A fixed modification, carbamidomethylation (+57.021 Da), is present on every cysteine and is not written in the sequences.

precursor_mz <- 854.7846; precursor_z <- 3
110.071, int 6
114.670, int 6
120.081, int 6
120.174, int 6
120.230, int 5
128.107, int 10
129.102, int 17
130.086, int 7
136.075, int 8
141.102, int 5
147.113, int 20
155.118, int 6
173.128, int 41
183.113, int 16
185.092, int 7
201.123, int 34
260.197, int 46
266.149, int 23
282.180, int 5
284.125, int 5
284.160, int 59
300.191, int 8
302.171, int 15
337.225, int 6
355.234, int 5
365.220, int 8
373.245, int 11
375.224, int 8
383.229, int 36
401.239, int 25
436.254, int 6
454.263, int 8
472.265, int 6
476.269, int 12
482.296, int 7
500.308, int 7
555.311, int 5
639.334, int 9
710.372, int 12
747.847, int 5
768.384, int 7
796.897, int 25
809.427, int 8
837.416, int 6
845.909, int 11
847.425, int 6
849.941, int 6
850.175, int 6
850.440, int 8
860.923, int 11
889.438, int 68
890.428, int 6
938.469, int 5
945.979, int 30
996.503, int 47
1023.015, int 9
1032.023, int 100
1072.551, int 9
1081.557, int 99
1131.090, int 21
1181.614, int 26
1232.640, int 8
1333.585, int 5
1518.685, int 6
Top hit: VTTVVATLGQGPERSQEVAYTDIK, probability 99%
Precursor mass error: -0.7 ppm
Share of listed intensity explained: 80%
Bond coverage: 16 of 23
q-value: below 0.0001
Organism: Homo sapiens
Observed mass: 2561.332 Da
Order taken from the database: V1-T2, P12-V18
Fragment annotation: [(147.113, "y1"), (260.197, "y2"), (375.224, "y3"), (476.269, "y4"), (639.334, "y5"), (710.372, "y6"), (768.384, "y13^2"), (796.897, "y14^2"), (860.923, "y15^2"), (889.438, "y16^2"), (945.979, "y17^2"), (996.503, "y18^2"), (1032.023, "y19^2"), (1081.557, "y20^2"), (1131.090, "y21^2"), (1181.614, "y22^2"), (201.123, "b2"), (302.171, "b3"), (401.239, "b4"), (500.308, "b5"), (129.102, "y1-H2O"), (130.086, "y1-NH3"), (1023.015, "y19-H2O^2"), (1072.551, "y20-H2O^2"), (183.113, "b2-H2O"), (284.160, "b3-H2O"), (383.229, "b4-H2O"), (482.296, "b5-H2O"), (173.128, "a2"), (373.245, "a4"), (282.180, "internal TVV-H2O"), (284.125, "internal GPE"), (300.191, "internal TVV"), (136.075, "imm Y")]

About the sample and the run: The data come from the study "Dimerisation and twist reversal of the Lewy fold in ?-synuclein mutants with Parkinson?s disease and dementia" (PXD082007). Sample source (organism): Homo sapiens. Peptides were generated by digestion with trypsin. Ion dissociation was performed by HCD.